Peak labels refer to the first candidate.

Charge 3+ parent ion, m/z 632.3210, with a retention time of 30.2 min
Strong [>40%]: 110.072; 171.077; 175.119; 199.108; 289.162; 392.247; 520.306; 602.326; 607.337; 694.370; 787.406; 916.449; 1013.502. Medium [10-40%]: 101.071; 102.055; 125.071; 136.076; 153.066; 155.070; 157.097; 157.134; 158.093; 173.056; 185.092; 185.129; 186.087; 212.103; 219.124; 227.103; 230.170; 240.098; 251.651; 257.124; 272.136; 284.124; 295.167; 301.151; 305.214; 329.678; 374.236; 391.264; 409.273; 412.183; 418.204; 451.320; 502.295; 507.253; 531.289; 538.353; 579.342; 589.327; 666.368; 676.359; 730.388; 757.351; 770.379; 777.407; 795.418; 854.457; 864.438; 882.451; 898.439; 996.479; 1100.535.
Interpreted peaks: 175.12 [y1 +R]; 289.16 [y2 +N]; 418.20 [y3 +E]; 531.29 [y4 +L]; 602.33 [y5 +A]; 730.39 [y6 +Q]; 787.41 [y7 +G]; 916.45 [y8 +E]; 1013.50 [y9 +P]; 507.25 [y9²⁺]; 1100.54 [y10 +S]; 392.25 [b1 +[+304.2071]-S]; 520.31 [b2 +Q]; 607.34 [b3 +S]; 694.37 [b4 +S]; 795.42 [b5 +T]; 882.45 [b6 +S]; 158.09 [y1-NH3]; 272.14 [y2-NH3]; 770.38 [y7-NH3]; 898.44 [y8-H2O]; 996.48 [y9-NH3]; 502.30 [b2-H2O]; 589.33 [b3-H2O]; 676.36 [b4-H2O]; 777.41 [b5-H2O]; 864.44 [b6-H2O]; 579.34 [a3]; 854.46 [a6]; 157.10 [internal SP-CO]; 157.13 [internal AL-CO]; 185.09 [internal SP]; 185.13 [internal AL]; 186.09 [internal GQ]; 199.11 [internal PE-CO]; 227.10 [internal PE]; 257.12 [internal GQA]; 284.12 [internal PEG]; 412.18 [internal PEGQ]; 101.07 [Imm-Q]; 102.06 [Imm-E]; 305.21 [tag ion]
Ranking:
1. [+304.2071]-SQSSTSPEGQALENR [high]
PTMs: a TMTpro tag on the N-terminus | Chemical formula: C70[13C]7H128N22[15N]2O31 | Calculated monoisotopic mass: 1893.9353 Da | Precursor mass error: +3.1 ppm | Bonds covered: 14 of 14 | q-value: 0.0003 | Measured neutral mass: 1893.941 Da | Order taken from the database: none

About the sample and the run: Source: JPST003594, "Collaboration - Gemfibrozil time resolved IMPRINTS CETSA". Sample species: Homo sapiens. Sample details: strain: PC3; fraction: 18. Enzyme: trypsin. Spectra were recorded on Q Exactive using HCD fragmentation.